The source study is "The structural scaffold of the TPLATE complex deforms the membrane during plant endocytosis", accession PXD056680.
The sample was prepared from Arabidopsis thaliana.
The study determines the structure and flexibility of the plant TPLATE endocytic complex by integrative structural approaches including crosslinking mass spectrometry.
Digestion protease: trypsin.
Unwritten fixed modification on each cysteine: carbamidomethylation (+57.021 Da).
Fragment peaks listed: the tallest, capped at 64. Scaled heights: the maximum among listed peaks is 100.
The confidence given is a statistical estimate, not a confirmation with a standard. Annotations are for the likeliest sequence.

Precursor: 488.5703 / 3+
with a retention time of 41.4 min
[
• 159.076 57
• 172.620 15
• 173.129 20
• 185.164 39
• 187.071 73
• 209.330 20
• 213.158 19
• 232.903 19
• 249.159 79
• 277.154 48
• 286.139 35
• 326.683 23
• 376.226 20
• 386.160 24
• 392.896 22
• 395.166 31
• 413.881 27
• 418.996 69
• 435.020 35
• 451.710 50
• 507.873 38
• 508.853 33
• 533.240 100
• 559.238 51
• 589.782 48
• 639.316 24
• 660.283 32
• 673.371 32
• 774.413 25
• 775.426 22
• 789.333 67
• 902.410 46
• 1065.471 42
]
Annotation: y4 559.24 | y5 660.28 | y6 789.33 | y6^2+ 395.17 | y7 902.41 | y7^2+ 451.71 | y8 1065.47 | y8^2+ 533.24 | y9^2+ 589.78 | y10^2+ 639.32 | b2 187.07 | b3 286.14 | y6-H2O^2+ 386.16 | a2 159.08 | internal VL-CO 185.16 | internal VL 213.16 | internal LY-CO 249.16 | internal LY 277.15
Proposed peptides:
* GEVLYLETHSCR [0.99]
Mods: only the fixed ones | Explained intensity: 67% | Order not fixed by the main ion series: G1-E2, H9-R12